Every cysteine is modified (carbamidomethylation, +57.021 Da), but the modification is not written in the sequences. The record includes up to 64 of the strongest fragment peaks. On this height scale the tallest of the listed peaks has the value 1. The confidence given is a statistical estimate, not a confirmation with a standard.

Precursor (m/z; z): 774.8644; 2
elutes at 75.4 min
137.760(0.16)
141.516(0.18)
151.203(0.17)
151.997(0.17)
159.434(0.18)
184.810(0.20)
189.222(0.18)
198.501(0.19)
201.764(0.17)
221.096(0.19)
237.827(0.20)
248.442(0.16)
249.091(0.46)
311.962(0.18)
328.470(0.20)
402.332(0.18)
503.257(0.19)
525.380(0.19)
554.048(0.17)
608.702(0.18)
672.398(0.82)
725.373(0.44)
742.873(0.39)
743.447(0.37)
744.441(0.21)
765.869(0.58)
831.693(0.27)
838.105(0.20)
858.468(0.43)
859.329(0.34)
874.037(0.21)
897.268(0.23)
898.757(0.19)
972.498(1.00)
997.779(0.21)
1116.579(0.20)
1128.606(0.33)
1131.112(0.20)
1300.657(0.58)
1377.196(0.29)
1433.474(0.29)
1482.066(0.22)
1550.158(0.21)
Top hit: M(ox)TGDGVNDAPSLK(succ)K
Reliability: 0.30
Alternative assignments: M(ox)TGDGVNDAPSLKK(succ) (0.10)
These differ only in where the modification sits.
Neutral mass: 1547.714 Da
Peak annotations (best match): 221.096: a2; 249.091: b2; 672.398: y5; 742.873: prec-64^2+; 743.447: y6; 765.869: prec-18^2+; 858.468: y7; 859.329: b9-18; 972.498: y8; 1128.606: y10; 1300.657: y12

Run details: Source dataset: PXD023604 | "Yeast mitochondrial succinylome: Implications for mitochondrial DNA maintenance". Source organism: Saccharomyces cerevisiae. Recorded for this sample: material: mitochondria (mitoplasts); genotype: wild type; extract: anti-succinyllysine enrichment. The enzyme used for digestion was trypsin. Instrument = LTQ Orbitrap Elite; fragmentation = HCD.